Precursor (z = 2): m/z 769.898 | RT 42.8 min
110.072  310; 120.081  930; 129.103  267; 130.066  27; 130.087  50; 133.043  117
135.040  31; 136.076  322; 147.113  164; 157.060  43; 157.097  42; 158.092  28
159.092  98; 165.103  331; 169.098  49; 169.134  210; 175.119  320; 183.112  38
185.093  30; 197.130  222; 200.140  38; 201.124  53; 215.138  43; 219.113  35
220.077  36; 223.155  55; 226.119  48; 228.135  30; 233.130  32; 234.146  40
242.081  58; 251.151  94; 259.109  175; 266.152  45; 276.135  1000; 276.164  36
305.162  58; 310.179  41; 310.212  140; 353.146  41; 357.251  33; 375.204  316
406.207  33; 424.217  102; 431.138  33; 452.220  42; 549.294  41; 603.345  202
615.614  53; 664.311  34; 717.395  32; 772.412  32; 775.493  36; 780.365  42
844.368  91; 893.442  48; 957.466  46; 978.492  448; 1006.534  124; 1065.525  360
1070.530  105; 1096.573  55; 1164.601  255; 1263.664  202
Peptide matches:
1) FQVVSPYDSEVLR, very high
Molecular formula: C70H107N17O22
Monoisotopic mass: 1537.7777 Da
Backbone bonds with an ion: 6 of 12
Neutral mass: 1537.781 Da
Residues whose order the peaks leave open: F1-Q2, P6-D8, S9-L12
Annotated peaks:
120.081  imm(F)
136.076  imm(Y)
157.097  internal-SP-CO
158.092  y1-NH3
175.119  y1
185.093  internal-SP
200.140  internal-QV-CO
228.135  internal-QV
259.109  b2-NH3
276.135  b2
375.204  b3
603.345  y5
978.492  y8
1065.525  y9
1164.601  y10
1263.664  y11

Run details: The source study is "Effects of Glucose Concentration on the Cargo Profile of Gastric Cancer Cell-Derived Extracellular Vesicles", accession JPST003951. Sample origin: Mus musculus. Conditions of this sample: strain: GAN-KP gastric cancer cells; material: extracellular vesicles from conditioned medium. The peptides come from proteins digested with trypsin. The peptides were measured on Q Exactive.